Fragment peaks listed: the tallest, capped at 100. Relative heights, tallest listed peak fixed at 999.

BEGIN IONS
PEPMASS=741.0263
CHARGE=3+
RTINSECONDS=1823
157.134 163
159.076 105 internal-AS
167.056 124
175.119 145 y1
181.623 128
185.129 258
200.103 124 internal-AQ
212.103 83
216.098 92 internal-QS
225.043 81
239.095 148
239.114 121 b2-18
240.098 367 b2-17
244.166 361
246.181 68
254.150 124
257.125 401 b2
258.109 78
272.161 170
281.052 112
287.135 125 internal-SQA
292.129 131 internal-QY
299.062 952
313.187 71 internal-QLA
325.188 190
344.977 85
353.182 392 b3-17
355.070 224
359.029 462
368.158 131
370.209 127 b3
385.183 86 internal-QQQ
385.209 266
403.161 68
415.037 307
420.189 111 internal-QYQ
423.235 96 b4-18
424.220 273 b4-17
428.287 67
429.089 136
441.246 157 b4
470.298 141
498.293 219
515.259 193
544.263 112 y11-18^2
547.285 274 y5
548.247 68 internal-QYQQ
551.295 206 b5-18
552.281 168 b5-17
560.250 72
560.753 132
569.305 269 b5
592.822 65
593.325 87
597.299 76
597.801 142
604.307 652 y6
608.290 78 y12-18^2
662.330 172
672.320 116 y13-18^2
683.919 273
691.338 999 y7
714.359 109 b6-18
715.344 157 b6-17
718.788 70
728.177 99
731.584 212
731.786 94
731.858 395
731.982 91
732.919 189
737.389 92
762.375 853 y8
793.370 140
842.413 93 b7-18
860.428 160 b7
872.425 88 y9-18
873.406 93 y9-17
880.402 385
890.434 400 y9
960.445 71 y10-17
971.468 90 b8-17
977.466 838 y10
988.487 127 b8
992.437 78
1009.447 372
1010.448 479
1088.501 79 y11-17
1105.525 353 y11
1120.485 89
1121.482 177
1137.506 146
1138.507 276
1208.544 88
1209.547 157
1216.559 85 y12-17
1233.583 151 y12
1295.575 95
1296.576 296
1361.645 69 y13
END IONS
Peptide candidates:
1. QQLAQYQQQQSQASGPSTSR: 99%
Calculated mass: 2220.0519 Da
Error: +2.3 ppm
Precursor neutral mass: 2220.057 Da
Residues whose order the peaks leave open: Y6-Q7, P16-S19
Another precursor seems to contribute: LASAQESMC(cam)QQVK (2+), giving 185.129 b2 | 246.181 y2 | 272.161 b3 | 662.330 y5 | 793.370 y6 | 880.402 y7 | 1009.447 y8 | 1137.506 y9 | 1208.544 y10 | 1295.575 y11

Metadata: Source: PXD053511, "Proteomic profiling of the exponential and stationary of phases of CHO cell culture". Source organism: Cricetulus griseus. Recorded for this sample: strain: CHO-K1GS (non-antibody producing); material: cell pellet; medium: CD FortiCHO with 4 mM L-glutamine; treatment: cycloheximide before harvest; dose: 100 µg/ml for 5 min; time: 96 h (exponential phase). Digestion of the proteins employed trypsin. The instrument was Orbitrap Eclipse, and the fragmentation method was HCD.